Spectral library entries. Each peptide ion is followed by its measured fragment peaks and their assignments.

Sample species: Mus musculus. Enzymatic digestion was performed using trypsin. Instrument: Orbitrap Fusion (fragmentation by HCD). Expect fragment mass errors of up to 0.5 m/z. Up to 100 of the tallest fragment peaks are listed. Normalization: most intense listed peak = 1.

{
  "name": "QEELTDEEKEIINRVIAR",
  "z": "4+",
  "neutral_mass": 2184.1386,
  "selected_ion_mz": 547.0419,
  "peak_list": [[129.14,0.190],[143.18,0.122],[156.95,0.418,"y1-H2O"],[173.07,0.214],[175.08,0.124,"y1"],[183.16,0.117],[201.15,0.121],[212.14,0.078],[215.07,0.132],[229.16,0.068,"y2-NH3"],[241.03,0.100,"b2-NH3"],[287.33,0.378],[300.86,0.068],[346.62,0.166],[363.23,0.095],[370.15,0.066,"b3-NH3"],[392.43,0.082],[398.26,0.077],[423.95,0.216],[441.89,0.141],[477.90,0.220,"y8(2+)"],[484.73,0.247],[490.74,0.156,"y12(3+)"],[497.73,0.135],[529.10,0.265,"y13(3+)"],[542.56,1.000],[562.80,0.615,"y14(3+)"],[573.33,0.534,"a5"],[574.31,0.324],[600.47,0.304,"y15(3+)"],[606.55,0.247,"y10(2+)"],[637.59,0.253],[644.31,0.175],[670.89,0.172,"y11(2+)"],[693.33,0.193],[706.38,0.139],[735.46,0.221,"y12(2+)"],[764.25,0.174],[791.49,0.100],[792.60,0.237],[793.58,0.127],[817.43,0.043,"a7"],[843.63,0.120,"y14(2+)"],[846.39,0.099],[847.41,0.135],[848.52,0.095],[864.49,0.072,"b14(2+)"],[935.57,0.053],[945.55,0.046],[946.45,0.051,"a8"],[947.59,0.040],[994.58,0.074],[995.52,0.042],[1002.54,0.022],[1006.47,0.017],[1012.53,0.016],[1066.50,0.019],[1082.73,0.035],[1083.70,0.027],[1160.82,0.012],[1163.45,0.014],[1266.46,0.012]]
}
Chance of being right: 0.99